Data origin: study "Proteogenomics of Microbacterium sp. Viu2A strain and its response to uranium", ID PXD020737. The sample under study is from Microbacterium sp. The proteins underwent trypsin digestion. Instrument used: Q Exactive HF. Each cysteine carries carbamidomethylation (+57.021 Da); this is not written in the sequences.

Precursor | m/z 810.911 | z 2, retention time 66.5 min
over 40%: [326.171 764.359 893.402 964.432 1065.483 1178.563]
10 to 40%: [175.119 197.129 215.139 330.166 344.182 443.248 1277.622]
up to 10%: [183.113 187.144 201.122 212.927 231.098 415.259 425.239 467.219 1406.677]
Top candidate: none found
Precursor neutral mass: 1619.807 Da